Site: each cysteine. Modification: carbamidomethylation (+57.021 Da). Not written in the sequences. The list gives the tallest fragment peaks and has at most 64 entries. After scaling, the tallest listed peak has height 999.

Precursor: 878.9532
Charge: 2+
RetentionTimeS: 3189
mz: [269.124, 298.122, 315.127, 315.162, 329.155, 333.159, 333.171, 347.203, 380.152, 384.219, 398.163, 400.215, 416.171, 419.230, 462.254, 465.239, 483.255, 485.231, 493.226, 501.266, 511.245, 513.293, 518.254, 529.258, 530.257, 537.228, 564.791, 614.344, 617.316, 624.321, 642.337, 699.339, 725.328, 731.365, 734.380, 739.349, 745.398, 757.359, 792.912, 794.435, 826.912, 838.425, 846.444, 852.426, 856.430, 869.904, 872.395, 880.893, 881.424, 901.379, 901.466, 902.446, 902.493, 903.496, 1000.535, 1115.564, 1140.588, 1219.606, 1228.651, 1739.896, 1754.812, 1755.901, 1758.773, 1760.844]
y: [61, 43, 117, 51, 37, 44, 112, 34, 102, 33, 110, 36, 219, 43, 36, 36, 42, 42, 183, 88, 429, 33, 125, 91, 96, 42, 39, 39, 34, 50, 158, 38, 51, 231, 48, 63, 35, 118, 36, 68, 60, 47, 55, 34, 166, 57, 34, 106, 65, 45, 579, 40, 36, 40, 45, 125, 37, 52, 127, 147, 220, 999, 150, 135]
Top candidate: EGQTIIDVGINVNAEGK
How sure: 0.99
PTMs: none
Chemical formula: C74H125N21O28
Monoisotopic mass: 1755.9003 Da
Cleavages seen: 10 of 16
Measured neutral mass: 1755.892 Da
Order not fixed by the main ion series: E1-Q3, G9-I10, N13-A14, E15-K17
Ions assigned: y9 901.47; b5-H2O 511.25; y7 731.37; b4 416.17; b8 856.43; b6 642.34; y12 1228.65; y11 1115.56; y5 518.25; b7 757.36; b3 315.13; y3 333.17; b4-H2O 398.16; b5 529.26; a5 501.27; b7-H2O 739.35; y3-H2O 315.16; b6-H2O 624.32; b8-H2O 838.43; y10 1000.54; a6 614.34; b11 1140.59; internal GQTI 400.22; y6 617.32; internal VGIN 384.22

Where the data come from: Proteins were proteolysed with trypsin.